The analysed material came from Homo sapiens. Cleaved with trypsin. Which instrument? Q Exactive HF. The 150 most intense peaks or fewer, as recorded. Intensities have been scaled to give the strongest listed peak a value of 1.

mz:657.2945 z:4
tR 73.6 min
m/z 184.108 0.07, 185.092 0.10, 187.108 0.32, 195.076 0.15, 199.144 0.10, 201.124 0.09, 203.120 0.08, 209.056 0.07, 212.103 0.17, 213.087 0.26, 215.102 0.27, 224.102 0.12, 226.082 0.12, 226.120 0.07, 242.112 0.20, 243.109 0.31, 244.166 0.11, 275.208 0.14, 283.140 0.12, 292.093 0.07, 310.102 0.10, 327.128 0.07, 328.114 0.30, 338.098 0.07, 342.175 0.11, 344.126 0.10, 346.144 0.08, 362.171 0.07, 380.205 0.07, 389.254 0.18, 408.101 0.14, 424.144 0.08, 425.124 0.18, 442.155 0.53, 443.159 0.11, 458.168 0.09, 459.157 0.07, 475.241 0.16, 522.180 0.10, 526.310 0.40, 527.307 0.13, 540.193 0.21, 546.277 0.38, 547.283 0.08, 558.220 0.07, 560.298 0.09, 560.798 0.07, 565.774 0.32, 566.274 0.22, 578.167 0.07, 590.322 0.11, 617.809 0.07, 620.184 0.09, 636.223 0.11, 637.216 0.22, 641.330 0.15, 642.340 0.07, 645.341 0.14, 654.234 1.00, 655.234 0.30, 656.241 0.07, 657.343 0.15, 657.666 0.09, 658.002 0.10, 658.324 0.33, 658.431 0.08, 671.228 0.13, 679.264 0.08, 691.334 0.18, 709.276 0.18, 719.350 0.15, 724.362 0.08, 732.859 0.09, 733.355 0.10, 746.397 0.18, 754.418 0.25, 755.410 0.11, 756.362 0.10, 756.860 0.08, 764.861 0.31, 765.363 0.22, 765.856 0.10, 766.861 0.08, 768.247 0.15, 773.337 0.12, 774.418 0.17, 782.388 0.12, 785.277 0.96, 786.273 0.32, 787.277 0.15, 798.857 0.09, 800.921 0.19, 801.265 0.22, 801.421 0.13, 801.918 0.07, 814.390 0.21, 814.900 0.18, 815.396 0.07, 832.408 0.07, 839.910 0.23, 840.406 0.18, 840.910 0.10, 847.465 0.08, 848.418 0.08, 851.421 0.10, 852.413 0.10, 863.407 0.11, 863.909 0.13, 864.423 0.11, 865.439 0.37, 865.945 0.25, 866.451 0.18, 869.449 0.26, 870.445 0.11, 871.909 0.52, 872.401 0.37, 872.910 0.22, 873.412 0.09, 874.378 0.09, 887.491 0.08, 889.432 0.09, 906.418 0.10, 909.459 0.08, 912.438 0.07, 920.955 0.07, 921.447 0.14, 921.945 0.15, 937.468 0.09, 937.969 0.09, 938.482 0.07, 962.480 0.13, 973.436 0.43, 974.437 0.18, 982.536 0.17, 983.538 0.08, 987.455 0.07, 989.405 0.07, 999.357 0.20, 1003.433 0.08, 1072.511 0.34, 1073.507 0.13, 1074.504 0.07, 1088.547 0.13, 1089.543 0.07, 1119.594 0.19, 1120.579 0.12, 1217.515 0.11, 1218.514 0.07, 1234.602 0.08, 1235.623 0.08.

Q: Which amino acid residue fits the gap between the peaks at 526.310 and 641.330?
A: The distance between the peaks is 115.020, which fits the residue mass of aspartate (D), 115.027.

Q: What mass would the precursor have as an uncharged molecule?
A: 2625.149 Da, which is the difference m/z − 1.00728 multiplied by 4.

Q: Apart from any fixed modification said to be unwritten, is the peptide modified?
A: The answer is yes: oxidation on M12.

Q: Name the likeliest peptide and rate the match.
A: NPDDPDMVDVFM[Oxidation]DHLDIDHNKK
Probability correct: 99%

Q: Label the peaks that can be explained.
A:
184.108 a2
185.092 internal PD-CO
187.108 internal VD-CO
195.076 b2-NH3
212.103 b2
213.087 internal PD
215.102 internal VD
275.208 y2
310.102 b3-NH3
327.128 b3
328.114 internal PDD
344.126 internal PDM
346.144 internal DMV
362.171 internal DVF
380.205 internal HNK
389.254 y3
424.144 b4-H2O
425.124 b4-NH3
442.155 b4
443.159 b4 13C
459.157 internal DPDM
522.180 b5-NH3
526.310 y4
540.193 internal PDDPD
558.220 internal PDMVD
560.298 y9++
560.798 y9++ 13C
617.809 y10++
636.223 b6-H2O
637.216 b6-NH3
641.330 y5
654.234 b6
655.234 b6 13C
656.241 b6 13C2
671.228 internal PDDPDM
691.334 y11++
732.859 y12-CH4SO++
733.355 y12-CH4SO++ 13C
754.418 y6
756.362 y12-NH3++
756.860 y12-NH3++ 13C
764.861 y12++
765.363 y12++ 13C
768.247 b7-NH3
785.277 b7
786.273 b7 13C
787.277 b7 13C2
814.390 y13++
814.900 y13++ 13C
815.396 y13++ 13C2
839.910 y14-CH4SO++
840.406 y14-CH4SO++ 13C
840.910 y14-CH4SO++ 13C2
851.421 y7-H2O
852.413 y7-NH3
863.407 y14-NH3++
863.909 y14-NH3++ 13C
869.449 y7
870.445 y7 13C
871.909 y14++
912.438 y15-H2O++
921.447 y15++
921.945 y15++ 13C
982.536 y8
983.538 y8 13C
999.357 b9
1119.594 y9
1234.602 y10

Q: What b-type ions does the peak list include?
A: b2, b3, b4, b6, b7 and b9.

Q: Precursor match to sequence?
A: The theoretical value, m/z 657.2942, yields a relative error of +0.5 ppm.

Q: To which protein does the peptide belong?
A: Filaggrin (FLG, P20930), residues 47 to 68.